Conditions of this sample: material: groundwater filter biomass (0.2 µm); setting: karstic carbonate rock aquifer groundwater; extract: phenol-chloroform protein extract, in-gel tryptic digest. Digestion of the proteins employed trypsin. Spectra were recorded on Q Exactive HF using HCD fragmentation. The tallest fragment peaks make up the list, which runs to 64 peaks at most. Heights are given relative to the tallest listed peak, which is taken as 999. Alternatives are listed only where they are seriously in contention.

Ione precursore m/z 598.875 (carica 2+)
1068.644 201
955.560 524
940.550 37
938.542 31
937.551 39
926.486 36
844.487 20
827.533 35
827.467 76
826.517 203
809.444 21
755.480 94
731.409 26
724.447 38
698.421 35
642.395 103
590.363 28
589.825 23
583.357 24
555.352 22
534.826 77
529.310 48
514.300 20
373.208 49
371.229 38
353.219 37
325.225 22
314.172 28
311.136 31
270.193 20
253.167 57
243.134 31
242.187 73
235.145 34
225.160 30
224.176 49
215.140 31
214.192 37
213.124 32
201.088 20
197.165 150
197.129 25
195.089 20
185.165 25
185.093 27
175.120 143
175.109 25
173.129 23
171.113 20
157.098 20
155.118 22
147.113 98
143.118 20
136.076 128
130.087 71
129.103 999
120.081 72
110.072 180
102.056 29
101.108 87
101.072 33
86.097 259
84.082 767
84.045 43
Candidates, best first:
1. KIEAIIRPEK [0.99]
Modifications: none; Molecular formula: C54H97N15O15; Calculated monoisotopic mass: 1195.7289 Da; Matched intensity: 72%; Observed mass: 1195.735 Da
Fragment matches:
147.11,y1
373.21,y3
529.31,y4
642.40,y5
755.48,y6
826.52,y7
955.56,y8
1068.64,y9
534.83,y9^2+
242.19,b2
371.23,b3
555.35,b5
129.10,y1-H2O
130.09,y1-NH3
937.55,y8-H2O
938.54,y8-NH3
224.18,b2-H2O
225.16,b2-NH3
353.22,b3-H2O
101.11,a1
214.19,a2
590.36,precursor-NH3^2+
314.17,internal-IEA
84.05,imm. E-H2O
84.08,imm. K-NH3
86.10,imm. L/I
102.06,imm. E